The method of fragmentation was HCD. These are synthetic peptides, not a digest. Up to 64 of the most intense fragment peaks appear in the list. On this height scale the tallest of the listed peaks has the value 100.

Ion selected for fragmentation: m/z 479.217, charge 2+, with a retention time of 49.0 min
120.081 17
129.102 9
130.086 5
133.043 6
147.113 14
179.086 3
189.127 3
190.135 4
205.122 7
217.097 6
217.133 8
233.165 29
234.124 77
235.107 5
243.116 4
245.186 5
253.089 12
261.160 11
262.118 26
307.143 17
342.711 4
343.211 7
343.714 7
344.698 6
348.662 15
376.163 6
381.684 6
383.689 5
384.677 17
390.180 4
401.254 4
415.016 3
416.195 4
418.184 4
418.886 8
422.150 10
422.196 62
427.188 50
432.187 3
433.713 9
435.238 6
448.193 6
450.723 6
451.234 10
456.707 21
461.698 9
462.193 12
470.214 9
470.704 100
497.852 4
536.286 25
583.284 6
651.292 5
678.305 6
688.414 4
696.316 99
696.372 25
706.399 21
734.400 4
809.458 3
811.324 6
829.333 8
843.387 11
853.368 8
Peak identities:
- immonium F, 120.081
- y1-H2O, 129.102
- y1-NH3, 130.086
- immonium C(cam), 133.043
- y1, 147.113
- a2, 234.124
- b2, 262.118
- y2, 307.143
- y5²⁺, 348.662
- internal C[Carbamidomethyl]TK, 390.180
- b3, 422.150
- y6²⁺, 422.196
- y3, 435.238
- parent-H2O²⁺, 470.214
- parent-NH3²⁺, 470.704
- y4, 536.286
- b5, 651.292
- y5-H2O, 678.305
- y5, 696.316
- b6, 811.324
- y6, 843.387
Proposed peptides:
#1 NFC[Carbamidomethyl]TKC[Carbamidomethyl]K | very strong
Modifications: carbamidomethylation on C3 and carbamidomethylation on C6; Monoisotopic mass: 956.4208 Da; Cleavages seen: 6 of 6; Neutral mass: 956.419 Da; Order not fixed by the main ion series: none